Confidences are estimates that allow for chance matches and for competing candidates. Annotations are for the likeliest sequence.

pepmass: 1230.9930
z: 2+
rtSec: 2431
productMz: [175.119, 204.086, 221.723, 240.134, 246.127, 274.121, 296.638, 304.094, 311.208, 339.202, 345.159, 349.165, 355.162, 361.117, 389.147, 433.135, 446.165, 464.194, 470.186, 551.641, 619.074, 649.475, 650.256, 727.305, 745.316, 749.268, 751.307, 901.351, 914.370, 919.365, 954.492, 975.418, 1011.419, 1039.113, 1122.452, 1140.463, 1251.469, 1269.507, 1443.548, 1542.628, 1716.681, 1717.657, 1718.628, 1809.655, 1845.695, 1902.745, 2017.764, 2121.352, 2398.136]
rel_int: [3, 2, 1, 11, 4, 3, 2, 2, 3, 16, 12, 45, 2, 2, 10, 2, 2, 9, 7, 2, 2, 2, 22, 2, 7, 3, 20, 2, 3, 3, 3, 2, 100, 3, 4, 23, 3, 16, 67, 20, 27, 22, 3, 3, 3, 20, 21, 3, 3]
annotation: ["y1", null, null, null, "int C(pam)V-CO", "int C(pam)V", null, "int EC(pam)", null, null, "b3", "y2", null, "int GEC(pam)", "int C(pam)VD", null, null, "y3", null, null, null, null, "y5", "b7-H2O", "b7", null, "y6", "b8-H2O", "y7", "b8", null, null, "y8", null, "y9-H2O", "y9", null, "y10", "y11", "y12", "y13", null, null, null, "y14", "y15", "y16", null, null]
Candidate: GLC(pam)VDGEC(pam)VC(pam)EEPYTGEDC(pam)R
ID confidence: 0.99
Modified residues: propionamide on C3, propionamide on C8, propionamide on C10 and propionamide on C19
Molecular formula: C98H153N27O39S4
Error: +0.5 ppm
Backbone bonds with an ion: 16 of 19
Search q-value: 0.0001
Taxon: Homo sapiens
Observed mass: 2459.971 Da
Residues whose order the peaks leave open: G1-C3, G16-E17

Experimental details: The sample was prepared from Homo sapiens. Sample conditions: material: brain tissue, Brodmann area 39; extract: sarkosyl-insoluble fraction; clinical group: progressive supranuclear palsy. Proteolytic enzyme: trypsin. Spectra from Q Exactive HF, fragmentation method HCD.